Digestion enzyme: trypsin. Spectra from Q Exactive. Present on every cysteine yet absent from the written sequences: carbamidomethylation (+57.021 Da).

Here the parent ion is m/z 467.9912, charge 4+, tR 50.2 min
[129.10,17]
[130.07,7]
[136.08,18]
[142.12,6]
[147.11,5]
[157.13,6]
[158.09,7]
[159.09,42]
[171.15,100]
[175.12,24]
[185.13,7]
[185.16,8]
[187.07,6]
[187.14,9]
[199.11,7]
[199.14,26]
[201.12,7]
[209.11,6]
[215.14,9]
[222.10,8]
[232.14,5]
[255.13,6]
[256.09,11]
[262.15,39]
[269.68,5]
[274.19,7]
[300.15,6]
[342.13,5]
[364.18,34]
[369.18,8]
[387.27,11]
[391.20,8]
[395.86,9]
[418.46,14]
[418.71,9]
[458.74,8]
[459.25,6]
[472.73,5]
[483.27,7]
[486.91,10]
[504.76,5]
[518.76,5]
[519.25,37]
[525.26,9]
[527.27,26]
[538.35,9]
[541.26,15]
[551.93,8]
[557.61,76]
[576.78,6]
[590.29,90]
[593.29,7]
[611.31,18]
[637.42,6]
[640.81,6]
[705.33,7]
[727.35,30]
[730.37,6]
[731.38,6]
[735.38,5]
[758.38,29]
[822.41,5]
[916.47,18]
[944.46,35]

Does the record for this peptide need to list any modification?
No reportable modification.

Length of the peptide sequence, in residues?
The peptide has 15 residues.

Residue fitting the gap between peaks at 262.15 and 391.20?
The gap is 129.05, which matches glutamate (E), residue mass 129.04.

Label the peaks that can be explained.
175.12  y1
262.15  y2
391.20  y3
519.25  y4
590.29  y5
727.35  y6
364.18  y6 2+
486.91  y11 3+
525.26  y12 3+
557.61  y13 3+
418.46  y13 4+
199.14  b2
158.09  y1-NH3
171.15  a2
209.11  HA internal
611.31  PDRIE internal
758.38  PDRIEF internal
159.09  imm. W
418.71  y13 4+ isotope

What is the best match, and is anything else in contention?
#1 VVPDRIEFWHAQESR	very strong